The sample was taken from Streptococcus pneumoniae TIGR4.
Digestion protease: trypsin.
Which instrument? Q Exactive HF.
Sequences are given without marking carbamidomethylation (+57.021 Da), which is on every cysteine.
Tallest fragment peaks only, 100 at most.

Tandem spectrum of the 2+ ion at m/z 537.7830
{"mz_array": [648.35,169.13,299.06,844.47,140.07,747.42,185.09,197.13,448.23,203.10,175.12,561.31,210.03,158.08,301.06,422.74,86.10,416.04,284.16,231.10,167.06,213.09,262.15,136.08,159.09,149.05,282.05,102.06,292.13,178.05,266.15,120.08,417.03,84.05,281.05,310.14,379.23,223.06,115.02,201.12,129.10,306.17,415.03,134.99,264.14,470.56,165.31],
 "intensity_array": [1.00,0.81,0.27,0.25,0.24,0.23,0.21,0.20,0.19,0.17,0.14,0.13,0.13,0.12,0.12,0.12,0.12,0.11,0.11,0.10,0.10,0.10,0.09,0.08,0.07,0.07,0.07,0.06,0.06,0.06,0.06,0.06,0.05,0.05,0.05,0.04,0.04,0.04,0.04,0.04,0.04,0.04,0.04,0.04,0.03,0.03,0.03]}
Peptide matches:
1. ETPVSLWSR 0.99
Mods: none | Calculated monoisotopic mass: 1073.5506 Da | Precursor error: +0.8 ppm | Intensity explained: 64% | Bonds covered: 7 of 8 | Source protein: Competence-induced protein Ccs4 (ccs4, A0A0H2UN59) | Species: Streptococcus pneumoniae
Peak annotations:
86.10: imm L/I
102.06: a1
159.09: imm W
169.13: int. PV-CO
175.12: y1
197.13: int. PV
201.12: int. SL
203.10: a2
213.09: b2-H2O
231.10: b2
262.15: y2
266.15: int. PVS-H2O
284.16: int. PVS
310.14: b3-H2O
422.74: y7++
448.23: y3
561.31: y4
648.35: y5
747.42: y6
844.47: y7